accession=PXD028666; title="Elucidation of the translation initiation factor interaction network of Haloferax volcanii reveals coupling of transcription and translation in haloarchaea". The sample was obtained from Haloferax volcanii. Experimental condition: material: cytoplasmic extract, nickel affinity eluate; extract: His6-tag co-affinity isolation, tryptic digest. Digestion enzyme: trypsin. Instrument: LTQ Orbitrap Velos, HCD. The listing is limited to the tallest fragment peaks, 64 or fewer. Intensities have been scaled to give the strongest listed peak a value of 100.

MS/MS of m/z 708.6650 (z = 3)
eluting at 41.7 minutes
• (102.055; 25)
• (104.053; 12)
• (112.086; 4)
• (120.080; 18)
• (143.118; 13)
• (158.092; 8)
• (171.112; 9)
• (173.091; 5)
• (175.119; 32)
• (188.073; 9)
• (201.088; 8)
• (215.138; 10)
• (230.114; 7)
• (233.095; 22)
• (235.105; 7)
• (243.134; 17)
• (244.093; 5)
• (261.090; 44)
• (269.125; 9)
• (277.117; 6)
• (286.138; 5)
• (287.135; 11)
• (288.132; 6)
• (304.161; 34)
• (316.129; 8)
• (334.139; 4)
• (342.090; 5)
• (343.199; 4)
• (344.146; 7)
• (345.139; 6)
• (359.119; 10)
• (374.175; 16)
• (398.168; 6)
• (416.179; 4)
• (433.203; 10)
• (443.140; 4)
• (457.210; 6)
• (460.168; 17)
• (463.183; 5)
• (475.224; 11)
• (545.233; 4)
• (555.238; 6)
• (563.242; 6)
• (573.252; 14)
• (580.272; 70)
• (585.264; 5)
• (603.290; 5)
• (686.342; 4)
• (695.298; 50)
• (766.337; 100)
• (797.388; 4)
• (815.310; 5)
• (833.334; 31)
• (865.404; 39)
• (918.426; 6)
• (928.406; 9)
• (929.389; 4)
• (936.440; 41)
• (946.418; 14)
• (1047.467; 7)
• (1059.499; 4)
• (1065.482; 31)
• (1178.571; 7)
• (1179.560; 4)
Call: MELTQDDLLEAVADFEER (prob. 0.99)
Modifications: none; Molecular formula: C90H142N22O35S; Precursor error: +0.1 ppm; Matched intensity: 89%; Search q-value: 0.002; Neutral mass: 2122.973 Da
Fragment ions: 102.055: imm(E) | 104.053: imm(M) | 112.086: imm(R-NH3) | 120.080: imm(F) | 143.118: int. AV-CO | 158.092: y(1)-NH3 | 171.112: int. AV | 173.091: int. EA-CO | 175.119: y(1) | 201.088: int. EA | 215.138: int. LT | 230.114: int. TQ | 233.095: a(2) | 243.134: int. EL | 244.093: int. QD | 261.090: b(2) | 277.117: int. FE | 286.138: int. VAD | 287.135: y(2)-NH3 | 304.161: y(2) | 334.139: int. ADF | 343.199: int. LTQ | 344.146: int. DDL | 345.139: int. TQD | 359.119: int. QDD | 374.175: b(3) | 416.179: y(3)-NH3 | 433.203: y(3) | 457.210: b(4)-H2O | 460.168: int. TQDD | 463.183: int. ADFE | 475.224: b(4) | 563.242: y(4)-NH3 | 580.272: y(4) | 585.264: b(5)-H2O | 695.298: y(5) | 766.337: y(6) | 833.334: b(7) | 865.404: y(7) | 918.426: y(8)-H2O | 928.406: b(8)-H2O | 929.389: b(8)-NH3 | 936.440: y(8) | 946.418: b(8) | 1047.467: y(9)-H2O | 1059.499: b(9) | 1065.482: y(9) | 1178.571: y(10)